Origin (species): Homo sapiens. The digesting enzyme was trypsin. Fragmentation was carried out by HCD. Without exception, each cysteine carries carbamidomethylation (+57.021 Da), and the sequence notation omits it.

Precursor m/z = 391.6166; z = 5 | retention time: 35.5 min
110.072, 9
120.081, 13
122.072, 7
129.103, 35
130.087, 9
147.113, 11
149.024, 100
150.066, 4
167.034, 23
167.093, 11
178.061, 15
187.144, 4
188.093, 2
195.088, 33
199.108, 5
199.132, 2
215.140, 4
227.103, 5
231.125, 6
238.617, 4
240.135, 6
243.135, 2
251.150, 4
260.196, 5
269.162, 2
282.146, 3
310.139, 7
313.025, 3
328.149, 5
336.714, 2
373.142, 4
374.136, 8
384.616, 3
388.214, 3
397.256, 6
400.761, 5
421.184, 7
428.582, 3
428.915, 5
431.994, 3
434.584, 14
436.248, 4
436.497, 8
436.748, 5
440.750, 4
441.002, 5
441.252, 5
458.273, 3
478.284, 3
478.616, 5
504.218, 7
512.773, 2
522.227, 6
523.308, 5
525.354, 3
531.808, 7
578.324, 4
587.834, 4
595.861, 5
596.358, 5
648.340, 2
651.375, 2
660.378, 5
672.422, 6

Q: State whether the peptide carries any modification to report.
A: No reportable modification.

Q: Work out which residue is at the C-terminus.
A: Lysine (K)

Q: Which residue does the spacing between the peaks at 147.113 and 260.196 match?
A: The interval measures 113.083 and matches leucine or isoleucine (L/I), residue mass 113.084.

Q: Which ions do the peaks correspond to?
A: [(110.072, "imm(H)"), (120.081, "imm(F)"), (129.103, "y1-H2O"), (130.087, "y1-NH3"), (147.113, "y1"), (167.093, "a2"), (195.088, "b2"), (199.132, "y3^2+"), (260.196, "y2"), (310.139, "int PET-H2O"), (328.149, "int PET"), (336.714, "y5^2+"), (388.214, "p-NH3^5+"), (397.256, "y3"), (400.761, "y6^2+"), (421.184, "b4"), (458.273, "y7^2+"), (478.284, "y11^3+"), (504.218, "b5-H2O"), (522.227, "b5"), (525.354, "y4"), (531.808, "y8^2+"), (595.861, "y9^2+"), (596.358, "y9^2+ M+1"), (651.375, "y10-H2O^2+"), (660.378, "y10^2+"), (672.422, "y5")]

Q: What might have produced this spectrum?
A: GHPETLEKFDKFKHLK (0.99)

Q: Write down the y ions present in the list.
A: y1, y2, y3, y4, y5, y6, y7, y8, y9, y10 and y11.

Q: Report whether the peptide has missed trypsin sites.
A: The chain stayed uncut after K8, K11 and K13, which makes 3.

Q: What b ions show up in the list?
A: b2, b4 and b5.

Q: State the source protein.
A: Myoglobin (MB, P02144), residues 36 to 51.